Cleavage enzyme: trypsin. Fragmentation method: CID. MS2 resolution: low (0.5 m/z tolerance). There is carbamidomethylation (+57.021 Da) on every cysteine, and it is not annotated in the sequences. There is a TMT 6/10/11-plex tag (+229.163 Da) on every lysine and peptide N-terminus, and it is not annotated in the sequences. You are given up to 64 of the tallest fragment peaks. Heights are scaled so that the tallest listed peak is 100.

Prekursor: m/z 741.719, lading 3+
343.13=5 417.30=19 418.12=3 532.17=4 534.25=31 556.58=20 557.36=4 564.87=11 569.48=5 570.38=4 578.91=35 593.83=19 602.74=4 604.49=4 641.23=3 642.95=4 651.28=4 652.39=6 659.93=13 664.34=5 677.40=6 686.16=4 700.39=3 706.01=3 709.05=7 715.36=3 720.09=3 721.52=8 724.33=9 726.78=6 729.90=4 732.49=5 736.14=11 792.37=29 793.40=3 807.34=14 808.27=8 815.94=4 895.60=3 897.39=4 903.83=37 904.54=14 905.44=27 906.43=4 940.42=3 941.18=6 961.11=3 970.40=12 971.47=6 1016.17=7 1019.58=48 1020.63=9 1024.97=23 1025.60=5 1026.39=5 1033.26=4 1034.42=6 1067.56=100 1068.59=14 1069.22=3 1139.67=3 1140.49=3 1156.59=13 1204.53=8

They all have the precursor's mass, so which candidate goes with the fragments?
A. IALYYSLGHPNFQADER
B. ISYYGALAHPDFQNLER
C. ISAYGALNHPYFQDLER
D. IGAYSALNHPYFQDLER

Final answer: C, ISAYGALNHPYFQDLER.

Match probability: 99%
Assignments: b1 (343.13) | y3 (417.30) | y3 isotope (418.12) | y4 (532.17) | y8++ (534.25) | b9++ (578.91) | y9-H2O++ (593.83) | y9++ (602.74) | y10++ (659.93) | b4 (664.34) | b5 (721.52) | b6 (792.37) | b6 isotope (793.40) | y6 (807.34) | y6 isotope (808.27) | y15++ (897.39) | b14++ (903.83) | b7 (905.44) | b7 isotope (906.43) | y7 (970.40) | y7 isotope (971.47) | b8 (1019.58) | b8 isotope (1020.63) | b16++ (1024.97) | y8 (1067.56) | y8 isotope (1068.59) | b9 (1156.59) | y9 (1204.53)